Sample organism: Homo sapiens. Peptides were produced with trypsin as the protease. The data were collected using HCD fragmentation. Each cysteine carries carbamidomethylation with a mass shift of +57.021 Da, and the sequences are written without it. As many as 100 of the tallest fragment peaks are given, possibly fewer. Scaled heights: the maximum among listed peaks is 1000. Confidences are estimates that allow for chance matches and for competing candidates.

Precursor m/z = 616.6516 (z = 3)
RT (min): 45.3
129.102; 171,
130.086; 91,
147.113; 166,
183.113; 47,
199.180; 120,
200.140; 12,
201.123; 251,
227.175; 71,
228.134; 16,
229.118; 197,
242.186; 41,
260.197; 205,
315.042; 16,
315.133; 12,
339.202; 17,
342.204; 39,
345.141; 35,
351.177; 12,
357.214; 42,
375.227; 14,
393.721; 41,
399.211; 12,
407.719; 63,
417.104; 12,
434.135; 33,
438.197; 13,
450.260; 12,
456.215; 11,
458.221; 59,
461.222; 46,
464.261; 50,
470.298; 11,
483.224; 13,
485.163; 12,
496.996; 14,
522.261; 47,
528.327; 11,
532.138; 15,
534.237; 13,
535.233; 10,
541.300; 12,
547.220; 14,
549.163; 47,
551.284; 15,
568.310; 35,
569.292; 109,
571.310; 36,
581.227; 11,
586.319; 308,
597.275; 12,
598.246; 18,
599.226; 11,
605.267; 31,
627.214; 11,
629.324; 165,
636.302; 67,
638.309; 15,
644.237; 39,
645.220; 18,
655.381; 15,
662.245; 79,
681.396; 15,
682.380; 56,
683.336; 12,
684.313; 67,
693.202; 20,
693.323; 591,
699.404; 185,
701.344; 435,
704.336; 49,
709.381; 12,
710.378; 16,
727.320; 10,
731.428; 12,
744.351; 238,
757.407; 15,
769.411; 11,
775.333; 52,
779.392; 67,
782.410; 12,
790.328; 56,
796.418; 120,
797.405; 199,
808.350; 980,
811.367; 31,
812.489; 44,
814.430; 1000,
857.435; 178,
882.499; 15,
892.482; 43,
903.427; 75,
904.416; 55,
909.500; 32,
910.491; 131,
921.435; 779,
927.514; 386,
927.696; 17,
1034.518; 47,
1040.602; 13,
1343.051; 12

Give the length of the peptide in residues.
Residue count: 16.

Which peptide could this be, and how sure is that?
1. DLKTENLLLDGNM(+15.99)DIK: confident, 99%

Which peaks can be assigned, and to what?
129.10 y1-H2O
130.09 y1-NH3
147.11 y1
199.18 internal-LL-CO
200.14 internal-NL-CO
201.12 a2
227.18 internal-LL
228.13 internal-NL
229.12 b2
242.19 y2-H2O
260.20 y2
339.20 b3-H2O
342.20 internal-LLD
345.14 internal-TEN
351.18 b6++
357.21 b3
375.23 y3
407.72 b7++
434.14 internal-DGNM(+15.99)
458.22 internal-TENL
461.22 y8++
464.26 b8++
522.26 y4
569.29 b5-H2O
629.32 y6-CH4SO
636.30 y5
683.34 b6-H2O
684.31 b6-NH3
693.32 y6
701.34 b6
744.35 y7-CH4SO
796.42 b7-H2O
797.41 b7-NH3
808.35 y7
814.43 b7
857.44 y8-CH4SO
903.43 y8-H2O
904.42 y8-NH3
909.50 b8-H2O
910.49 b8-NH3
921.44 y8
927.51 b8
1034.52 y9
1040.60 b9

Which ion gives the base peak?
The ion at m/z 814.430 is b7, corresponding to the first 7 residues (DLKTENL), charge 1+.

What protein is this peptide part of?
Serine/threonine-protein kinase SIK1 (SIK1, P57059), residues 149 to 164.